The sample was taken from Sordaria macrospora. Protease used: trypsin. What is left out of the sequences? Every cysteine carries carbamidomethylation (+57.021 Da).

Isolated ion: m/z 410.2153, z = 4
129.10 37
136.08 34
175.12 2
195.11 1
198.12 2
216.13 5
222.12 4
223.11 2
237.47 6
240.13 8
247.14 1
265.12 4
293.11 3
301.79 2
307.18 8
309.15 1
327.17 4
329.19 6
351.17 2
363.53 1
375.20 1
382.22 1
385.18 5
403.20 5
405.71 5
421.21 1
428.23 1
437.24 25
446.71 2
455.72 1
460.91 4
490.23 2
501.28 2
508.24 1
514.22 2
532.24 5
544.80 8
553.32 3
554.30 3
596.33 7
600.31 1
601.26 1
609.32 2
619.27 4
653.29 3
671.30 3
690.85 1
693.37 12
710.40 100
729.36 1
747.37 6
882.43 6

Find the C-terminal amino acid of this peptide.
That is arginine (R).

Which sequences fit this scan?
{"EKYESKYPGARPGR": "firm"}

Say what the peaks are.
175.12 -> y1; 329.19 -> y3; 307.18 -> y6^2; 710.40 -> y7; 237.47 -> y7^3; 437.24 -> y8^2; 501.28 -> y9^2; 544.80 -> y10^2; 363.53 -> y10^3; 609.32 -> y11^2; 690.85 -> y12^2; 460.91 -> y12^3; 421.21 -> b3; 385.18 -> b10^3; 596.33 -> y6-17; 693.37 -> y7-17; 600.31 -> y11-18^2; 240.13 -> b2-18; 403.20 -> b3-18; 532.24 -> b4-18; 619.27 -> b5-18; 747.37 -> b6-18; 455.72 -> b7-18^2; 405.71 -> precursor-18^4; 198.12 -> internal SK-18; 216.13 -> internal SK; 265.12 -> internal YE-28; 293.11 -> internal YE; 382.22 -> internal PGAR; 508.24 -> internal KYES; 136.08 -> Y immonium

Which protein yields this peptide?
Uncharacterized protein (SMACR_06851, A0A8S8ZPC3), residues 316 to 329.